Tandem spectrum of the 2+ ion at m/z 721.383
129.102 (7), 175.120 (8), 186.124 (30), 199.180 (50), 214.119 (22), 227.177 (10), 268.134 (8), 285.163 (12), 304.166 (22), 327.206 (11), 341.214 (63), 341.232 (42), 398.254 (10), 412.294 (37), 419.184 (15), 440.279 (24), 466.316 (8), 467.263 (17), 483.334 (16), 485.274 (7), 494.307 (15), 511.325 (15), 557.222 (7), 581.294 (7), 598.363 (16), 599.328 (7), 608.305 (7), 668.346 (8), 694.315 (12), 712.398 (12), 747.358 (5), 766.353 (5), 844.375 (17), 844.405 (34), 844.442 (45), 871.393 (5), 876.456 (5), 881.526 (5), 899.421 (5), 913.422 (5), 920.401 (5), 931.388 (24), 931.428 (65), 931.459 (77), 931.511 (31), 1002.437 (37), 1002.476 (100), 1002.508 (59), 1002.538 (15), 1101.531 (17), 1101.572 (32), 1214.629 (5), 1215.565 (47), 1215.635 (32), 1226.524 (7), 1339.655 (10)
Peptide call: LINVASPNTIDER [99%]
Elemental formula: C61H104N18O22 | Monoisotopic mass: 1440.7573 Da | Matched intensity: 50% | Protein match: Uncharacterized protein (X801_02421, A0A1S8X4N1) | Location: 163-175 | Species: Opisthorchis viverrini | Precursor neutral mass: 1440.751 Da | Residues whose order the peaks leave open: N8-I10
Identified fragments: y9 (1002.476), y8 (931.459), b3 (341.214), a2 (199.180), a4 (412.294), y7 (844.405), y10 (1101.572), internal NV-CO (186.124), b4 (440.279), y2 (304.166), internal NV (214.119), b6 (598.363), a5 (483.334), b5 (511.325), y3 (419.184), b5-NH3 (494.307), internal INV (327.206), b2 (227.177), y1 (175.120), y11^2 (608.305), y6 (747.358), y8-H2O (913.422)

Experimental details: Sample organism: Opisthorchis viverrini. Sample details: material: 120k extracellular vesicles from adult worm excretory/secretory products; medium: RPMI 1640 with 1% glucose; extract: surface peptides (trypsin shaving). The digest was prepared with trypsin. The mass spectrometer used for acquisition was TripleTOF 6600.